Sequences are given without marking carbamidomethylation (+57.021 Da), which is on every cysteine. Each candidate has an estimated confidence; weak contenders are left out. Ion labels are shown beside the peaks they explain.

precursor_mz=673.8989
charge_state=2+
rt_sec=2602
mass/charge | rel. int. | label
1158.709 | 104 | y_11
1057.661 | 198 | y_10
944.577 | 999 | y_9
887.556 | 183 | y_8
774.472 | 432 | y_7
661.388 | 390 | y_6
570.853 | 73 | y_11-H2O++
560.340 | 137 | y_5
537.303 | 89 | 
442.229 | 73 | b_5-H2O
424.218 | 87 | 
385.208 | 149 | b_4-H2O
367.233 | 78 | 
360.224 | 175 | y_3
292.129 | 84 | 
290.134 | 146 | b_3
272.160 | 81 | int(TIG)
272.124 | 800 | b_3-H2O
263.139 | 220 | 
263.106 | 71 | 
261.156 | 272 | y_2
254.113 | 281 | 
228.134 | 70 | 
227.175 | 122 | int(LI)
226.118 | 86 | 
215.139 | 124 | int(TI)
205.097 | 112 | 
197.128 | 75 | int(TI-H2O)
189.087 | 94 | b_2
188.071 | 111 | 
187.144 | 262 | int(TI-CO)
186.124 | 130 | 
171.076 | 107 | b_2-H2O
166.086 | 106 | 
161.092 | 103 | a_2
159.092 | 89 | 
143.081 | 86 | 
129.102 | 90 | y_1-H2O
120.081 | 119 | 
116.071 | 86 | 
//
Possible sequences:
  STTIGLITSLVNK (prob. 0.99)
Modified residues: none | Formula: C59H107N15O20 | Explained intensity: 73% | Cleavages seen: 9 of 12 | Neutral mass: 1345.783 Da | Residues the ladder does not order: S1-T2, S9-L10, N12-K13

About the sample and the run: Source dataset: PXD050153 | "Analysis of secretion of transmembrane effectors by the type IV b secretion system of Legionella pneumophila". Biological source: Legionella pneumophila. The digestion used trypsin. Note that the data were acquired on Q Exactive with HCD fragmentation.